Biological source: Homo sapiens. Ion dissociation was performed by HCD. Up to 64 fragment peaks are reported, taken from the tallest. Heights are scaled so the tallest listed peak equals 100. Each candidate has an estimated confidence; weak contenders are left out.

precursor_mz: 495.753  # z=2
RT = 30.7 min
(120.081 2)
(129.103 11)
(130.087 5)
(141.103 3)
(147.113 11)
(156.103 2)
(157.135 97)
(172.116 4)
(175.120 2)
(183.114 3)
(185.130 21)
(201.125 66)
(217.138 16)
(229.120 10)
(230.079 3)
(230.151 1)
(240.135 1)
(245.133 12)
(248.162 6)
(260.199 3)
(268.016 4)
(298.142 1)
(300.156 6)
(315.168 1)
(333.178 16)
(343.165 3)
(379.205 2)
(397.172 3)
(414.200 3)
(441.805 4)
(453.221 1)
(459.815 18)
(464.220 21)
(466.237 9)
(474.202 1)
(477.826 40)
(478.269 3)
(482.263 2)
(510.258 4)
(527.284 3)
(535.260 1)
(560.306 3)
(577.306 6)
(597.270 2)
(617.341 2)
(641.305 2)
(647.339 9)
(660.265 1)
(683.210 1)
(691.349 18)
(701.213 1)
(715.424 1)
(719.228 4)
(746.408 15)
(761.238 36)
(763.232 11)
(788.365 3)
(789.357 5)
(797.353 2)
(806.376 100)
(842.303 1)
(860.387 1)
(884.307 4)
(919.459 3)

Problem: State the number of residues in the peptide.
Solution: Peptide length = 9 residues.

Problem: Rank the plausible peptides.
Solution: AIDNIMGEK
Confidence: very strong

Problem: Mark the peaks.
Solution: y1-H2O 129.10; y1-NH3 130.09; y1 147.11; a2 157.14; b2 185.13; int(ID-CO) 201.13; int(IM-CO) 217.14; int(ID) 229.12; int(DN) 230.08; int(IM) 245.13; b3 300.16; y3-H2O 315.17; y3 333.18; int(IDN) 343.17; b4-NH3 397.17; b4 414.20; y4 464.22; int(DNIM) 474.20; b5-NH3 510.26; b5 527.28; y5 577.31; b6-NH3 641.31; y6 691.35; y7-H2O 788.37; y7-NH3 789.36; y7 806.38; y8 919.46